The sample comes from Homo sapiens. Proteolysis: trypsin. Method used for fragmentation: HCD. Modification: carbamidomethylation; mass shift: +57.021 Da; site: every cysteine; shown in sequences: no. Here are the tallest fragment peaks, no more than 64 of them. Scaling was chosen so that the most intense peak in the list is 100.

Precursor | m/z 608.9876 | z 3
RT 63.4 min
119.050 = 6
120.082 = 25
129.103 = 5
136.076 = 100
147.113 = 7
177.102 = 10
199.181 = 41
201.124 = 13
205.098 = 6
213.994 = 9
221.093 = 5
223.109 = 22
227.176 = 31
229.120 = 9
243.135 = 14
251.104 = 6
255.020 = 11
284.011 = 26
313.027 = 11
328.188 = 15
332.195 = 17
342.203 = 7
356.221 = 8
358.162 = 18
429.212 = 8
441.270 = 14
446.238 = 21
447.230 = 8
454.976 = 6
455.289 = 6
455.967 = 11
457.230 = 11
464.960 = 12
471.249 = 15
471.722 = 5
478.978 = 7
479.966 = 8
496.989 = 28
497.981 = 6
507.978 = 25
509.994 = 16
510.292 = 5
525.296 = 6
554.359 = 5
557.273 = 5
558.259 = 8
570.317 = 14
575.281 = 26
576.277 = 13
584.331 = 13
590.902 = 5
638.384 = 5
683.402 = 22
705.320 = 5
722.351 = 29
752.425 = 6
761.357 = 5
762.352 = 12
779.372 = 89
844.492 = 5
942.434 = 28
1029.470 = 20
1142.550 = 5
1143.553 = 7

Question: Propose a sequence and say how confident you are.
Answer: LLVDLELSYGFENGQK, 99%

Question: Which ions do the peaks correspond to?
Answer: {"y1 +K": 147.113, "y3 +GQ": 332.195, "y4 +N": 446.238, "y5 +E": 575.281, "y6 +F": 722.351, "y7 +G": 779.372, "y8 +Y": 942.434, "y8^2": 471.722, "y9 +S": 1029.470, "y10 +L": 1142.550, "b2 +LL": 227.176, "b4 +VD": 441.270, "b5 +L": 554.359, "b6 +E": 683.402, "y1-H2O": 129.103, "y4-NH3": 429.212, "y5-H2O": 557.273, "y5-NH3": 558.259, "y6-NH3": 705.320, "y7-H2O": 761.357, "y7-NH3": 762.352, "a2": 199.181, "internal-GF-CO": 177.102, "internal-LS": 201.124, "internal-GF": 205.098, "internal-YG": 221.093, "internal-SY-CO": 223.109, "internal-DL": 229.120, "internal-LE": 243.135, "internal-SY": 251.104, "internal-LVD": 328.188, "internal-LEL": 356.221, "internal-DLE": 358.162, "internal-VDLE": 457.230, "internal-DLEL": 471.249, "imm(F)": 120.082, "imm(Y)": 136.076, "y10 iso1": 1143.553}

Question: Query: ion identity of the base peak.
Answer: Peak at m/z 136.076, assigned imm(Y): the immonium ion of tyrosine.